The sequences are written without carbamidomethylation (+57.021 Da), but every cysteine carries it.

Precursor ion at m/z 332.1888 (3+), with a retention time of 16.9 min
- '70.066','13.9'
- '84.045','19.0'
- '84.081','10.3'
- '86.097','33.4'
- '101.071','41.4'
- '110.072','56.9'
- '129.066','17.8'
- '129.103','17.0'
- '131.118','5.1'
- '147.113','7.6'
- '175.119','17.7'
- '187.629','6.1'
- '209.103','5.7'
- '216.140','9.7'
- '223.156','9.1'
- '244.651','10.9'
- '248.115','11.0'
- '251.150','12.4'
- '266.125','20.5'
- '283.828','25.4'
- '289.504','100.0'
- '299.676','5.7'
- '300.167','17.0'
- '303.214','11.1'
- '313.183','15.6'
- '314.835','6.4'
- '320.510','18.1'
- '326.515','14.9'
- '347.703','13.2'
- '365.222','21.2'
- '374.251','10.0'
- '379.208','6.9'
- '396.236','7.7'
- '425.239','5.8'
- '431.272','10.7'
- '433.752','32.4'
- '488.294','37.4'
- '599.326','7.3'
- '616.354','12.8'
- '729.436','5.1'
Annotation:
mz,ion
175.119,y(1) +R
303.214,y(2) +K
374.251,y(3) +A
187.629,y(3) 2+
431.272,y(4) +G
216.140,y(4) 2+
488.294,y(5) +G
244.651,y(5) 2+
616.354,y(6) +Q
729.436,y(7) +L
365.222,y(7) 2+
433.752,y(8) 2+ +H
289.504,y(8) 3+
313.183,y(9) 3+ +A
129.066,b(2) +GA
266.125,b(3) +H
379.208,b(4) +L
599.326,y(6)-NH3
300.167,y(6)-NH3 2+
425.239,y(8)-NH3 2+
248.115,b(3)-H2O
101.071,a(2)
326.515,prec-NH3 3+
209.103,internal AH
223.156,internal HL-CO
251.150,internal HL
84.045,imm Q-NH3
84.081,imm K-NH3
86.097,imm L/I
110.072,imm H
Candidate sequences:
1. GAHLQGGAKR | 99%
Calculated mass: 993.5468 Da; Error: -2.2 ppm; Intensity explained: 83%; Cleavages seen: 9 of 9; Protein: Glyceraldehyde-3-phosphate dehydrogenase (GAPDH, P04406); Position in protein: 109-118; Taxon: Homo sapiens; Residues the ladder does not order: none

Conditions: Sampled organism(s): Homo sapiens. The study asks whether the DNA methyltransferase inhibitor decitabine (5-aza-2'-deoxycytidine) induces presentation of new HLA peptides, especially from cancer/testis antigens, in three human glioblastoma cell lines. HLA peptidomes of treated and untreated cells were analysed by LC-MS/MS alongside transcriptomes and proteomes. Conditions of this sample: material: glioblastoma cell line cells. Which fragmentation method? HCD.